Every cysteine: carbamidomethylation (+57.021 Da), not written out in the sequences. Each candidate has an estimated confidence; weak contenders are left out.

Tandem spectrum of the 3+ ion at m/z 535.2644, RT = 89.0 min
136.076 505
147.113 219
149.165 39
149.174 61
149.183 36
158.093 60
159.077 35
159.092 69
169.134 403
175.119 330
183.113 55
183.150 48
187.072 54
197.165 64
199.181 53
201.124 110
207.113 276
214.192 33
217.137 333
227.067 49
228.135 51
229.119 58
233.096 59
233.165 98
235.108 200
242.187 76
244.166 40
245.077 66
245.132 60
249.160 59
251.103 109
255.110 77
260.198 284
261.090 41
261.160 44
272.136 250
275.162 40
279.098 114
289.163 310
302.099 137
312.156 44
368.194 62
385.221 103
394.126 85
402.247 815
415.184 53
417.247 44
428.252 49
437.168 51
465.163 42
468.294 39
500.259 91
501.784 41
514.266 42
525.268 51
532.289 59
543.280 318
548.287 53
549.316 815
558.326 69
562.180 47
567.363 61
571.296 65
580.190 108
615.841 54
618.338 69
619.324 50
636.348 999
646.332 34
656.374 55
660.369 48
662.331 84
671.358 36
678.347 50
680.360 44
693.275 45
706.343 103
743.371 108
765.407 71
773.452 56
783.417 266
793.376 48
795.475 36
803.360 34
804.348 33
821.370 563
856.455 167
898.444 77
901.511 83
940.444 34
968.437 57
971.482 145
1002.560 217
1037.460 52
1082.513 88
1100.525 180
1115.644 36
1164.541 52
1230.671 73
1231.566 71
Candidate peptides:
- KIGEDYDFSFLNR | confident
Chemical formula: C73H106N18O23 | Mass error: +2.2 ppm | Explained intensity: 62% | Backbone bonds with an ion: 10 of 12 | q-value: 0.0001 | Neutral mass: 1602.771 Da | Order not fixed by the main ion series: K1-I2, G3-E4
Fragment matches: 636.348 (y5); 402.247 (y3); 549.316 (y4); 821.370 (b7); 136.076 (imm Y); 175.119 (y1); 543.280 (b5); 289.163 (y2); 207.113 (int. FS-CO); 783.417 (y6); 272.136 (y2-NH3); 235.108 (int. FS); 302.099 (int. GED); 279.098 (int. DY); 251.103 (int. DY-CO); 385.221 (y3-NH3); 706.343 (b6); 233.165 (int. FL-CO); 394.126 (int. DYD); 898.444 (y7); 242.187 (b2); 765.407 (y6-H2O); 618.338 (y5-H2O); 245.077 (int. ED); 158.093 (y1-NH3); 532.289 (y4-NH3); 968.437 (b8); 187.072 (int. GE); 415.184 (int. IGED); 1037.460 (b9-H2O); 228.135 (int. LN); 525.268 (b5-H2O); 678.347 (a6); 619.324 (y5-NH3); 227.067 (int. ED-H2O); 428.252 (b4); 793.376 (a7); 261.160 (int. FL); 465.163 (int. GEDY); 275.162 (y4++); 159.077 (int. GE-CO); 803.360 (b7-H2O); 940.444 (a8); 804.348 (b7-NH3); 214.192 (a2)

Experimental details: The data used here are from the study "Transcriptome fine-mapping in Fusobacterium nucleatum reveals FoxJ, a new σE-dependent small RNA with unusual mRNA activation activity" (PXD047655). Species of origin: Fusobacterium nucleatum subsp. nucleatum ATCC 23726. Experimental condition: strain: ATCC 23726; material: cells; genome: NZ_CP028109.1. Protein digestion was performed with trypsin. Peptides were fragmented with HCD and the spectra were recorded on Orbitrap Fusion.